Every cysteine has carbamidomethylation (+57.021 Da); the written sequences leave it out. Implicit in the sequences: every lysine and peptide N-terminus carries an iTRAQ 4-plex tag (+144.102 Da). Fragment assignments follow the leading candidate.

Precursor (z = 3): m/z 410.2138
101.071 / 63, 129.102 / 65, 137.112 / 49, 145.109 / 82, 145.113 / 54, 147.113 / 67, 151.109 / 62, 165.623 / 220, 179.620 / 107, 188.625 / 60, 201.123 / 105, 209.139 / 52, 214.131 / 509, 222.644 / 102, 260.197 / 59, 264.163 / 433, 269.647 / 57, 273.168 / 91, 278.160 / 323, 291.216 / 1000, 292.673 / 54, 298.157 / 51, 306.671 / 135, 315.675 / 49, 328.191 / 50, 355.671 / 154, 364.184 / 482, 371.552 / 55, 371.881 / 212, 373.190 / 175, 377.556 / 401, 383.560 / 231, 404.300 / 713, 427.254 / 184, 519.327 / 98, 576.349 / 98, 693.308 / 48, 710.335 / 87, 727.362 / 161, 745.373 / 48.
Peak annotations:
291.216 y1
404.300 y2
214.131 b3-98^2+
364.184 b6-98^2+
377.556 parent-98^3+
278.160 b4-98^2+
427.254 b3-98
727.362 b6-98
306.671 b5-98^2+
179.620 b2^2+
519.327 y3
576.349 y4
145.109 whole tag
101.071 imm(Q)
151.109 b1^2+
Likeliest peptide: RGS[Phospho]QGDIK - 99%
Mods: phosphorylation on S3
Calculated mass: 1227.6216 Da
Precursor error: -1.7 ppm
Share of listed intensity explained: 63%
Bonds covered: 6 of 7
Protein match: PDZ and LIM domain protein 5 (Pdlim5, Q8CI51)
Organism: Mus musculus
Observed mass: 1227.620 Da

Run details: The sample was prepared from Mus musculus. Experimental condition: material: primary astrocytes; extract: singly phosphorylated peptides; fraction: 2. Digested with trypsin. Which instrument? Q Exactive.